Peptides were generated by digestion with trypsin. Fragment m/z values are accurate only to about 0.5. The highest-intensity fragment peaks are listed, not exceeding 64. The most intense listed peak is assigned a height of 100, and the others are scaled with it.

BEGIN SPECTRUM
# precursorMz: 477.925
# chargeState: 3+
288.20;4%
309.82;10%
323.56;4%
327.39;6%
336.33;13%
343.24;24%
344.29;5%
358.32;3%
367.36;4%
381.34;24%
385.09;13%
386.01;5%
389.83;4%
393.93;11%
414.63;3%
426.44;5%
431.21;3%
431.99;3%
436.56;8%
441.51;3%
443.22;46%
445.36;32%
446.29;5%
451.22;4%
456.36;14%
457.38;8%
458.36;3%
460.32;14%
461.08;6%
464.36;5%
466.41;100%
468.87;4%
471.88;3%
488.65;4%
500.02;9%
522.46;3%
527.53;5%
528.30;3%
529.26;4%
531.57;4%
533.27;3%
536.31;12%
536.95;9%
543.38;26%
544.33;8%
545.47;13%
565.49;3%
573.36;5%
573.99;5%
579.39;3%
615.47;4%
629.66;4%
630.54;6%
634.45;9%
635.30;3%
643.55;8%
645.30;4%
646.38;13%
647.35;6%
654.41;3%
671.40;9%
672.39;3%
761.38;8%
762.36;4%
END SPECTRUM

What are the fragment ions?
y3 +PVK (343.24), y4 +L (456.36), y5 +S (543.38), y6 +Q (671.40), y6^2+ (336.33), y7^2+ +D (393.93), b4 (533.27), b5 +L (646.38), b6 +D (761.38), b6^2+ (381.34), b7^2+ +Q (445.36), b9^2+ +SL (545.47), b9-H2O^2+ (536.31), y5 M+1 (544.33), b5 M+1 (647.35), y6 M+1 (672.39), b6 M+1 (762.36)

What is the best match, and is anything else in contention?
{"FHTFLDQSLPVK": "high, 99%"}